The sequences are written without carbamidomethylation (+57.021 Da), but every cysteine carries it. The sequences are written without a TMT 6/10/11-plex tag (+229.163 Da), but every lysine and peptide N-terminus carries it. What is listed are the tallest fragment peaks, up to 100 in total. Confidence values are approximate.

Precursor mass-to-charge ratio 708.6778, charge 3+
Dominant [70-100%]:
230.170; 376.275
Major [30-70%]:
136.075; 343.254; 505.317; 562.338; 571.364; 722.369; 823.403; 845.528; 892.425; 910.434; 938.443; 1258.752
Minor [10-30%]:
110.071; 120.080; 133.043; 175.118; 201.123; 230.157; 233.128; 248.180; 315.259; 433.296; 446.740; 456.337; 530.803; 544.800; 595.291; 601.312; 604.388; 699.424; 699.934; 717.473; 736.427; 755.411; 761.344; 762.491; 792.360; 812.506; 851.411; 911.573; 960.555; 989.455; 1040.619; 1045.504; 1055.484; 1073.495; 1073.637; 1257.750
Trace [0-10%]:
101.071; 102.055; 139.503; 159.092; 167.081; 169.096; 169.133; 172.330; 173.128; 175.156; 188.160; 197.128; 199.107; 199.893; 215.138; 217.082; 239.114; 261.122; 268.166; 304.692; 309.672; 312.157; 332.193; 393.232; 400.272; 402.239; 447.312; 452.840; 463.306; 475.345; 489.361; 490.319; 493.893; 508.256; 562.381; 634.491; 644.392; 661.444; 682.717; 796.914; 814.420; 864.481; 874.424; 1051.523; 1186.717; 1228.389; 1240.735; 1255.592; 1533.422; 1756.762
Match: YDSIDSYLSECGEK (very strong, 99%)
Chemical formula: C86[13C]8H144N18[15N]2O33S
Theoretical neutral mass: 2123.0134 Da
Precursor mass error: -0.9 ppm
Matched intensity: 44%
Cleavages seen: 12 of 13
Order taken from the database: I4-D5
Ions assigned:
102.055 imm(E)
133.043 imm(C(cam))
136.075 imm(Y)
230.170 whole tag
376.275 y1
393.232 b1
505.317 y2
508.256 b2
562.338 y3
595.291 b3
722.369 y4
823.403 b5
851.411 y5
892.425 b6-H2O
910.434 b6
938.443 y6
1045.504 a7
1051.523 y7
1055.484 b7-H2O
1073.495 b7
1255.592 b9-H2O

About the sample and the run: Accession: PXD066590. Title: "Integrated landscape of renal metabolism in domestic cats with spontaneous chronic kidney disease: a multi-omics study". Sample origin: Felis catus. Peptides were generated by digestion with trypsin. Instrument: Orbitrap Fusion Lumos.